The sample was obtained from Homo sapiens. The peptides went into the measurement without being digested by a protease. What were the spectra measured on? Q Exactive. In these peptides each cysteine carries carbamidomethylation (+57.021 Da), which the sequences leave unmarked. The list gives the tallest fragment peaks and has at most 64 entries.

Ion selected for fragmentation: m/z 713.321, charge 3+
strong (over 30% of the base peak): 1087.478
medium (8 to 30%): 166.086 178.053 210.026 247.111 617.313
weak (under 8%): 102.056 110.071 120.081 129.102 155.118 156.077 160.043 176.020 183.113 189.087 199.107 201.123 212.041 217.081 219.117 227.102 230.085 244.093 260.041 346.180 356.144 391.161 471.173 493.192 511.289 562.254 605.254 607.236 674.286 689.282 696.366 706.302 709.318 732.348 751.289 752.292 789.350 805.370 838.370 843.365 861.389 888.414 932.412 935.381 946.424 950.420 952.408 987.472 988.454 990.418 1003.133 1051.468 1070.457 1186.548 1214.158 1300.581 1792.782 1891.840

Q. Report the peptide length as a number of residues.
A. Peptide length = 18 residues.

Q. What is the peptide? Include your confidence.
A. VM[Oxidation]VTDFENVPEEDGTRFH (prob. 99%)

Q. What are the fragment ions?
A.
1087.48,y9
247.11,b2
617.31,y5
1792.78,y15
861.39,y7
990.42,y8
1891.84,y16
120.08,immonium F
952.41,b8
156.08,y1
709.32,b6
732.35,y6
838.37,b7
346.18,b3
227.10,PE internal
199.11,PE-CO internal
1051.47,b9
110.07,immonium H
102.06,immonium E
562.25,b5
946.42,y16²⁺
391.16,FEN internal
217.08,TD internal
189.09,TD-CO internal
935.38,b8-NH3
987.47,b9-CH4SO
244.09,EN internal
888.41,b8-CH4SO
1300.58,y11
1186.55,y10
219.12,a2
1070.46,y9-NH3
201.12,VT internal
493.19,TDFE internal
471.17,PEED internal
843.37,y7-H2O
183.11,b2-CH4SO
356.14,PEE internal

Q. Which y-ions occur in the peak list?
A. y1, y5, y6, y7, y8, y9, y10, y11, y15 and y16.

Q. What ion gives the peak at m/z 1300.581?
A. m/z 1300.581 is y11: the last 11 residues (NVPEEDGTRFH), charge 1+.

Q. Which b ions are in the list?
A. b2, b3, b5, b6, b7, b8 and b9.